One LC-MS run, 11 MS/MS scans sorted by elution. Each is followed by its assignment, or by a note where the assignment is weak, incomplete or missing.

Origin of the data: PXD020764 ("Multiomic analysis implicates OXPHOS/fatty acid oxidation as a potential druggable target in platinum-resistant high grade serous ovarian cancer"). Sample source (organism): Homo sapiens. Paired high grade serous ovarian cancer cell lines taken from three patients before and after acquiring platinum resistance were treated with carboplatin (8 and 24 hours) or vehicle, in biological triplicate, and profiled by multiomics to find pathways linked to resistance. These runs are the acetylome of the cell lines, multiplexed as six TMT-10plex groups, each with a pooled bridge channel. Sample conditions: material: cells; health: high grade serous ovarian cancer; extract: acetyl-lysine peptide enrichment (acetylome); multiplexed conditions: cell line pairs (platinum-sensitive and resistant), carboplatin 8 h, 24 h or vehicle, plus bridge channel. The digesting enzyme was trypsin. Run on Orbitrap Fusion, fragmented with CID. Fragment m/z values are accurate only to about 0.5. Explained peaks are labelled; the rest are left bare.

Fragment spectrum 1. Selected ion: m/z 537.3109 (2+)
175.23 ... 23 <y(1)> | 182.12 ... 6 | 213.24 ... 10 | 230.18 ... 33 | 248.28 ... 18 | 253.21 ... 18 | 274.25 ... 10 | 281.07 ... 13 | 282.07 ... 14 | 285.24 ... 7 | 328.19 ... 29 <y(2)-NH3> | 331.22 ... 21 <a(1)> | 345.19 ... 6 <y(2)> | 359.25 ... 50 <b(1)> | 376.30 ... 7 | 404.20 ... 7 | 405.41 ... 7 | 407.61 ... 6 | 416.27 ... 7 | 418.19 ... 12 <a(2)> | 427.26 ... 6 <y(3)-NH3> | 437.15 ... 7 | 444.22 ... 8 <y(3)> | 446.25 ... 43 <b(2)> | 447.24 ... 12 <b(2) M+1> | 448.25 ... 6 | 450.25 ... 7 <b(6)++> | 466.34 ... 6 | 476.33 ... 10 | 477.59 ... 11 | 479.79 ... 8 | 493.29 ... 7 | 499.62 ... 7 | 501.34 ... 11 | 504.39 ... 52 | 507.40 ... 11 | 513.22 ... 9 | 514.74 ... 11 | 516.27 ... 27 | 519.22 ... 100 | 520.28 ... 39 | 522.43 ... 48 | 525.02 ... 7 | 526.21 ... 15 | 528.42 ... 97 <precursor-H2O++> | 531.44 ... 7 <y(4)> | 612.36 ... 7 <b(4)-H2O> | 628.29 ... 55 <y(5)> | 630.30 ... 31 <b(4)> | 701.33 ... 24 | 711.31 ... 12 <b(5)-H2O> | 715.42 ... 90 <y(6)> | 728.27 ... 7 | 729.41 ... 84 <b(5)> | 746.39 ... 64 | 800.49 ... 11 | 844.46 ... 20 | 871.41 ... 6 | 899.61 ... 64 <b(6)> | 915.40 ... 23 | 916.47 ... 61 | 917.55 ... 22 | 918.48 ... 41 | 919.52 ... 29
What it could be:
* (+229.16)-ESPSVK(+42.01)R [0.90]

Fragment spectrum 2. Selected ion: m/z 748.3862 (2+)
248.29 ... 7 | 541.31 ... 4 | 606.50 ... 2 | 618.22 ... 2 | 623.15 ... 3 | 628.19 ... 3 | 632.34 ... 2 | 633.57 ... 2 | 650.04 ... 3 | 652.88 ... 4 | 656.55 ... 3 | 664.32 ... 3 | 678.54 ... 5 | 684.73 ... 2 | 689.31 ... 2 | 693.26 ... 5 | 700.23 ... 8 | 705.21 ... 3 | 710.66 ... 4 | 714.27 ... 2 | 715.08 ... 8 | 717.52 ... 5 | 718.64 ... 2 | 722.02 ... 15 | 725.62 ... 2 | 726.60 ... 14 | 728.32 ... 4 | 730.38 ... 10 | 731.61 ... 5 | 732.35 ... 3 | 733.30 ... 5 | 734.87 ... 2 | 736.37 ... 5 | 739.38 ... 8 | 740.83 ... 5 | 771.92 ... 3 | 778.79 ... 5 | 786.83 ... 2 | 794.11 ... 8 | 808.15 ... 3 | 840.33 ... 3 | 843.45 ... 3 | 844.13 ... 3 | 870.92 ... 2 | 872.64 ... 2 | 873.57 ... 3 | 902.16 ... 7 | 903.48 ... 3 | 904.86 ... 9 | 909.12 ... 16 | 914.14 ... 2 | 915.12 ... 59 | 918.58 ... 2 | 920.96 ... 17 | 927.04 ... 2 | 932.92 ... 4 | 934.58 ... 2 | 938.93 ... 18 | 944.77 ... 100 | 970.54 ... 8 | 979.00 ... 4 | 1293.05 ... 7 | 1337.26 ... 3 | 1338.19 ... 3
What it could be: no reliable match

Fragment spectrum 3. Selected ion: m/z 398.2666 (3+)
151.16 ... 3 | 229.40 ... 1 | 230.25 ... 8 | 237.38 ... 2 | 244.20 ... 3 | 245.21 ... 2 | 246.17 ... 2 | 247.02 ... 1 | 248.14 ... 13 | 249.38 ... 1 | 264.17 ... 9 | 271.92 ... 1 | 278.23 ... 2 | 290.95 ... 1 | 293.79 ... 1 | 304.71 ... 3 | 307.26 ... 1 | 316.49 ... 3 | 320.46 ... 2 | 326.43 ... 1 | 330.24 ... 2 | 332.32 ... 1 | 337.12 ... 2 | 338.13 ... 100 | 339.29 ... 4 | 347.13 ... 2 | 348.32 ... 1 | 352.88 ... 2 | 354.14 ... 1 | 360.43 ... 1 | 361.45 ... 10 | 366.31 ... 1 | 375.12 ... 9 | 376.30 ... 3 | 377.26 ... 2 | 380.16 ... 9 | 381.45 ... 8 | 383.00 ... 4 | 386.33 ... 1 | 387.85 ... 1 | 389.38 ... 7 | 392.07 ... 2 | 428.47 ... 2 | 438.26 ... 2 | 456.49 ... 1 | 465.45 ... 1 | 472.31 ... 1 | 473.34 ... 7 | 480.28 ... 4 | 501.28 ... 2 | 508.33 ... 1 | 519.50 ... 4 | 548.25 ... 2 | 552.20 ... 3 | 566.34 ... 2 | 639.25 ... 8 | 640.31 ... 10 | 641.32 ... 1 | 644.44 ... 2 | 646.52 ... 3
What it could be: no peptide assigned

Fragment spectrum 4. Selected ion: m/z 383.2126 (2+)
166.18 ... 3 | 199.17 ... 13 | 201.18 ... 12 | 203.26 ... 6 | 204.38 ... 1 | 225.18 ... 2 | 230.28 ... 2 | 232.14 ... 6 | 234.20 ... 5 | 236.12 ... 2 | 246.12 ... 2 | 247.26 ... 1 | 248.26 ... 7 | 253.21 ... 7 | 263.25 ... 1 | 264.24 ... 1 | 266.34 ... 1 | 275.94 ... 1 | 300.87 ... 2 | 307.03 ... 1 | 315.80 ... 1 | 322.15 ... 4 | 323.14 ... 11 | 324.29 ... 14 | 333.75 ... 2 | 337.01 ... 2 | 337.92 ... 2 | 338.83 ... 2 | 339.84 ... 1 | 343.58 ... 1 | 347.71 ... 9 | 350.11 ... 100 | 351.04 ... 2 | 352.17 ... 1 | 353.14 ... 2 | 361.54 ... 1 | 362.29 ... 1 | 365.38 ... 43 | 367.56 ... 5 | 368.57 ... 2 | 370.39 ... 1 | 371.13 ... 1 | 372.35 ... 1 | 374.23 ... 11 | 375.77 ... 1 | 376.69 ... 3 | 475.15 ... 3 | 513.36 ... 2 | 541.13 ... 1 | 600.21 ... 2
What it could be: unknown

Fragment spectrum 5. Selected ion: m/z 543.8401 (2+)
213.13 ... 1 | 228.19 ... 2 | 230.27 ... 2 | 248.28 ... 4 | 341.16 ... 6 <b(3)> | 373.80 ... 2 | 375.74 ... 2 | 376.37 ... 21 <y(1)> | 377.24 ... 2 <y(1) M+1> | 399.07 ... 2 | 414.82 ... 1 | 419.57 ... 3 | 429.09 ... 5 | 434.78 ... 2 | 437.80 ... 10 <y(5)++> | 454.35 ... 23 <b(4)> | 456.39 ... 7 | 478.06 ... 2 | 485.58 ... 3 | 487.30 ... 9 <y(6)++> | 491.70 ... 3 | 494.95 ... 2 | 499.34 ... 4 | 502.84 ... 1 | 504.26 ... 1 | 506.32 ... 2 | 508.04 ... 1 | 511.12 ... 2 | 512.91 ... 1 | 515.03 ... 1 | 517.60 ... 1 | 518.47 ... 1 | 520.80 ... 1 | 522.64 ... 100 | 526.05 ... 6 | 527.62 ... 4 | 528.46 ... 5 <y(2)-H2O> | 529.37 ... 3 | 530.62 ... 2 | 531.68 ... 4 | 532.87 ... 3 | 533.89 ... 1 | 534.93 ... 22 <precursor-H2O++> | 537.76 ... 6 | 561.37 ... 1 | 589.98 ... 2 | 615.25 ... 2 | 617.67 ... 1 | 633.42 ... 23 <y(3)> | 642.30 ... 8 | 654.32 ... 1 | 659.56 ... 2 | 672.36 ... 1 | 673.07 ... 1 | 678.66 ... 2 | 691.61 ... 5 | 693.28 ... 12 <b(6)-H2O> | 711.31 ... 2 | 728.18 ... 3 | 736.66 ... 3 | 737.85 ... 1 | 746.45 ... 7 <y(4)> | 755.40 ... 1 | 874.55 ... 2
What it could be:
* (+42.01)-AVQISK(+42.01)K(+229.16) [0.75]
* something unlisted [0.25]

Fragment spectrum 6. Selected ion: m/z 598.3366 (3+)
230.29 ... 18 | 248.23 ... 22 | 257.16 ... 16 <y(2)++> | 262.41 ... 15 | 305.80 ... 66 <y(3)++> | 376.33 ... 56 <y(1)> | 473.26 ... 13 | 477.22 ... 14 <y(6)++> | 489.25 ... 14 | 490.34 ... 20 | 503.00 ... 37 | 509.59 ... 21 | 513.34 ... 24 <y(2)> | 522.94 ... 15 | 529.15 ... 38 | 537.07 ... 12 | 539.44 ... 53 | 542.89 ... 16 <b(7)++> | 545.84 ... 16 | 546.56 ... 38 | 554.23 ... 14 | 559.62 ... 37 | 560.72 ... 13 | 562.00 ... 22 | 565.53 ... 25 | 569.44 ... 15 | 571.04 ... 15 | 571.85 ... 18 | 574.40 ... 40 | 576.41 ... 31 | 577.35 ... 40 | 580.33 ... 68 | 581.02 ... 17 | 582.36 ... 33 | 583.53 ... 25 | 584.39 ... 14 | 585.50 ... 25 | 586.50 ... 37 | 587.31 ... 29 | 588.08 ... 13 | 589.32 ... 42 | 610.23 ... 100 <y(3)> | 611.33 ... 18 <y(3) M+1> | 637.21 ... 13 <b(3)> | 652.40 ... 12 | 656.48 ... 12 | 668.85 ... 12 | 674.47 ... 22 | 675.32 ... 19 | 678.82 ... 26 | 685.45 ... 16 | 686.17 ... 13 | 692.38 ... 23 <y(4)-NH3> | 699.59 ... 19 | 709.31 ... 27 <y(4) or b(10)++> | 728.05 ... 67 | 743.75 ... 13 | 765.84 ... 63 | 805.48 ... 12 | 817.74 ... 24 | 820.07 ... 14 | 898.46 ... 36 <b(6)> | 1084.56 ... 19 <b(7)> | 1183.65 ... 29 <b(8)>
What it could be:
* (+229.16)-MYIFGGWVPHK(+229.16) [0.75]
* something unlisted [0.25]

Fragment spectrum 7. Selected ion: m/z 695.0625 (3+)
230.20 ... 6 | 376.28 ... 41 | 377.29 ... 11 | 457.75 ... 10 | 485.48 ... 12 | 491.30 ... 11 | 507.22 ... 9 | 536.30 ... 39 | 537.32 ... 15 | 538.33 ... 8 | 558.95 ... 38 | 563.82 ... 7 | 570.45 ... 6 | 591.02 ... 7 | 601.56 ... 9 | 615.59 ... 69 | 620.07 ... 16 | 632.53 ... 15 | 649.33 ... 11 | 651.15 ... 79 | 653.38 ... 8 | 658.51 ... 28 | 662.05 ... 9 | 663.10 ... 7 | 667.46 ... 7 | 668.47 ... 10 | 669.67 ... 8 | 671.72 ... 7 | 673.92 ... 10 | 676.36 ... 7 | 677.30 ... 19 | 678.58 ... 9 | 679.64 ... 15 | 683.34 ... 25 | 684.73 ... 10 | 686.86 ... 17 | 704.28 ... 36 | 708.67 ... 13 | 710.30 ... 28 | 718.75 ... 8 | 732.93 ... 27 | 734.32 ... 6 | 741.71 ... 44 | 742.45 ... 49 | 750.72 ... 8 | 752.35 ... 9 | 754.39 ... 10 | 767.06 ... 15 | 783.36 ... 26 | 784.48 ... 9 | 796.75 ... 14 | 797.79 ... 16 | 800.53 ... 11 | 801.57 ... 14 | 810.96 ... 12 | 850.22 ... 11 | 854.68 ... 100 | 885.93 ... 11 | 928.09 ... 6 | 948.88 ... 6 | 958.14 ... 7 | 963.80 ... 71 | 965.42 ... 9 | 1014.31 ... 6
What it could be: no peptide assigned

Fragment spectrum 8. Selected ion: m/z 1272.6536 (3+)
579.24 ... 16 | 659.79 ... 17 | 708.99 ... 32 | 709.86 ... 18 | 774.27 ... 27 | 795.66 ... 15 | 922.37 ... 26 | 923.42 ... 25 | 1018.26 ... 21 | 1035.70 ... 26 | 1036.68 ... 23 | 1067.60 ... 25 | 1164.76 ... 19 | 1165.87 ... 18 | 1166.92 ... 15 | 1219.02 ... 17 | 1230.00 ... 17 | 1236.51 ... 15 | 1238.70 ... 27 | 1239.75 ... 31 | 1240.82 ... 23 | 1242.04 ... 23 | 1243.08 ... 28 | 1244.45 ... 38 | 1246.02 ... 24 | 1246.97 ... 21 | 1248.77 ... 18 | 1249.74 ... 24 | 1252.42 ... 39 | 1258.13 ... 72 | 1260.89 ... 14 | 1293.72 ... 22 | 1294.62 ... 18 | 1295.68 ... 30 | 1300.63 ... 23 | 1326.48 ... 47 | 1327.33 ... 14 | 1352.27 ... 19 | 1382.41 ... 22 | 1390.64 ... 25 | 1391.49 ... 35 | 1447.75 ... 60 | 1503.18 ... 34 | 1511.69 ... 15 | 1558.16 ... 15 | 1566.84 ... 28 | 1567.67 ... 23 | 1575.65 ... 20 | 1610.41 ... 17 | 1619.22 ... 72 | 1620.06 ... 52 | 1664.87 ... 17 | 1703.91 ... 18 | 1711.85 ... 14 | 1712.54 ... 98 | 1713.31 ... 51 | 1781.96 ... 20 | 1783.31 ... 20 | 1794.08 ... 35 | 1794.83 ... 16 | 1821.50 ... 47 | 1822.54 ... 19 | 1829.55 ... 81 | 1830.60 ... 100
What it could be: unidentified

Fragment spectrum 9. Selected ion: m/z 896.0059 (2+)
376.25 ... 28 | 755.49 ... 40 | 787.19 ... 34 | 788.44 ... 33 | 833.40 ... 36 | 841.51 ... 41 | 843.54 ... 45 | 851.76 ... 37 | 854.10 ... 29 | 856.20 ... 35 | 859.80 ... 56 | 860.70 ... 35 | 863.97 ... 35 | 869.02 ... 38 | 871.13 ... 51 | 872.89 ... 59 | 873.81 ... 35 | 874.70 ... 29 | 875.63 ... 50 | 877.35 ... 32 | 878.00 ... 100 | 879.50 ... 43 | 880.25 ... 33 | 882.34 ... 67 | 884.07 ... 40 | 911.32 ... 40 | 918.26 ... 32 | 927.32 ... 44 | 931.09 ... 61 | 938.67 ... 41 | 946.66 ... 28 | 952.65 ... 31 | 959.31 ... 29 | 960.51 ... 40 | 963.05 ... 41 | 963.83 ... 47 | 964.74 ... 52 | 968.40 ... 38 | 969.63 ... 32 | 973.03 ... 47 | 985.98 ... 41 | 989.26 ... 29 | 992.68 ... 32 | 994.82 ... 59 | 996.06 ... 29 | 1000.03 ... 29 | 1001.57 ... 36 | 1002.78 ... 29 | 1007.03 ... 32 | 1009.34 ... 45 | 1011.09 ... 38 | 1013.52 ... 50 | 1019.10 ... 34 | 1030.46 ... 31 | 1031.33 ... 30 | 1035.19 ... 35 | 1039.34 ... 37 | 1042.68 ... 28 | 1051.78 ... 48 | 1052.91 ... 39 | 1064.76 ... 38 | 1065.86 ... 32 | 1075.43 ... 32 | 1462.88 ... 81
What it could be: no confident match

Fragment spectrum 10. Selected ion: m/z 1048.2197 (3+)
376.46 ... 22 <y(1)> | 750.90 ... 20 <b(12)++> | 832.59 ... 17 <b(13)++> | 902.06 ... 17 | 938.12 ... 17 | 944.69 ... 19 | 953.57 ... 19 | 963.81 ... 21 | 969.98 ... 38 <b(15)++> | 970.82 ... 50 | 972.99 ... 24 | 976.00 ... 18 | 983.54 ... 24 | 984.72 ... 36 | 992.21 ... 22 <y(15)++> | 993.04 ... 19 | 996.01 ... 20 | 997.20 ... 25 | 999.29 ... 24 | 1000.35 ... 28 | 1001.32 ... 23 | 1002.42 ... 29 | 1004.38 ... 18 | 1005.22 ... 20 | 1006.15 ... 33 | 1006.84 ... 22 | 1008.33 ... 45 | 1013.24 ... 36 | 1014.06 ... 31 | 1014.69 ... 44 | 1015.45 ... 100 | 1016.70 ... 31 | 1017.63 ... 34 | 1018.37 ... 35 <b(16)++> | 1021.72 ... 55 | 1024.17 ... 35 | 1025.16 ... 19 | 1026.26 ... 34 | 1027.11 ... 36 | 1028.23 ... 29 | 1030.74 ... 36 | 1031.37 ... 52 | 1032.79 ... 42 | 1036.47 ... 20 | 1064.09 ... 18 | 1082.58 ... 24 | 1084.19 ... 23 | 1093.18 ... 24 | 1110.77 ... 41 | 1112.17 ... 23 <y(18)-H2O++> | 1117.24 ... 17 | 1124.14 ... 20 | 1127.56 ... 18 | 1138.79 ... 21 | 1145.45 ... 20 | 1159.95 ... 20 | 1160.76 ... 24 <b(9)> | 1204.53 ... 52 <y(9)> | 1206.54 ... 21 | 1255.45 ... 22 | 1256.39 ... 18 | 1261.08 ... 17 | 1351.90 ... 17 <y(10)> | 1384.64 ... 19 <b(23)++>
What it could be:
* (+229.16)-LMSELVSNGVQIYQFPTDDDTIAK(+229.16) [0.80]
* something unlisted [0.20]

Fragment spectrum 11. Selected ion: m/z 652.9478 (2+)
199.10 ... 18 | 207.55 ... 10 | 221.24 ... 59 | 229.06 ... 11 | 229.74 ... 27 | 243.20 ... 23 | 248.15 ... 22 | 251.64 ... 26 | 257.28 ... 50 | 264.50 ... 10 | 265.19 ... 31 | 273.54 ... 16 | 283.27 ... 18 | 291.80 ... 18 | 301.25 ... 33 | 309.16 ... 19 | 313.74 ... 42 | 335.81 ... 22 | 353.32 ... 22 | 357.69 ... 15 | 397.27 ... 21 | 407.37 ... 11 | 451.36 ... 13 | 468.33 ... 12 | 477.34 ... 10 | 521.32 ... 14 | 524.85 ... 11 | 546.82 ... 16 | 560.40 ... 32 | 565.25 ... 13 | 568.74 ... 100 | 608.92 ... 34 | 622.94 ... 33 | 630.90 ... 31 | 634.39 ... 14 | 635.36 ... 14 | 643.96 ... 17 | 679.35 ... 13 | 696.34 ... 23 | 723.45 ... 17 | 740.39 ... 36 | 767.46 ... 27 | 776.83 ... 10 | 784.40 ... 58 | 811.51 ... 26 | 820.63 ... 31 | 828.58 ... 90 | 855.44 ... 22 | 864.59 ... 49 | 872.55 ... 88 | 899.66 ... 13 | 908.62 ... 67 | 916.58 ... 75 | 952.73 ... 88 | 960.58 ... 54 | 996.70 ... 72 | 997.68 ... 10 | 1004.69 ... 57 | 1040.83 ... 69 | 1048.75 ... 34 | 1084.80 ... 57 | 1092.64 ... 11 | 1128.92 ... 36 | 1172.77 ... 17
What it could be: unknown